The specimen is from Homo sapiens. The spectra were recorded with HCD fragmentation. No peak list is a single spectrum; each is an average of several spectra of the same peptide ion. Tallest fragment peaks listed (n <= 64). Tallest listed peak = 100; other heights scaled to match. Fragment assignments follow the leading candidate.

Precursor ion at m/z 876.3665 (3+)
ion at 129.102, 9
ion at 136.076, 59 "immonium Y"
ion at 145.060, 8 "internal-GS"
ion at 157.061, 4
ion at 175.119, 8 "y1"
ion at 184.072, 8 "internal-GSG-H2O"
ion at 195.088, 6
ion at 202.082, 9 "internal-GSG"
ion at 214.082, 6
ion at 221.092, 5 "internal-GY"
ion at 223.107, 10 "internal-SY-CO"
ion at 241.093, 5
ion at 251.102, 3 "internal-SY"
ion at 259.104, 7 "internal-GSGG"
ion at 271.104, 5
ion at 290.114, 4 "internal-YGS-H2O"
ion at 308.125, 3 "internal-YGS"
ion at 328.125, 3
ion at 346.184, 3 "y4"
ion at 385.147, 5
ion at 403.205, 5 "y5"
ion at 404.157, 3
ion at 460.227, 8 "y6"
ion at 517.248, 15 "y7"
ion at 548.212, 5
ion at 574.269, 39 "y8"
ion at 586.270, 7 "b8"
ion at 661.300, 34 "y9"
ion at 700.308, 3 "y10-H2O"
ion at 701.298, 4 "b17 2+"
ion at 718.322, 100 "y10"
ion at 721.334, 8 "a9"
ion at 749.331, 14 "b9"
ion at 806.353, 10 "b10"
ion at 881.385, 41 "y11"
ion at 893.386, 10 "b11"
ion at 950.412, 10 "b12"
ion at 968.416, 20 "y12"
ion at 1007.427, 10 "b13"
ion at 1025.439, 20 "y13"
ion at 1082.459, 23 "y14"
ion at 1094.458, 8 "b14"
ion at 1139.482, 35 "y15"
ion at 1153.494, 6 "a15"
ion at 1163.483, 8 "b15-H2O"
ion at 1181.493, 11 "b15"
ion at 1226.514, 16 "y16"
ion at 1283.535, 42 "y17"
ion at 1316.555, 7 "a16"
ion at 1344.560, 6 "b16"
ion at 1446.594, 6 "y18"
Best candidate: SRGGGGGGYGSGGSSYGSGGGSYGSGGGGGGGR [almost certain]
Mods: none
Elemental formula: C102H151N39O44
Cleavages seen: 23 of 32
Protein match: Keratin, type II cytoskeletal 1 (KRT1, P04264)
Residues the ladder does not order: S1-G8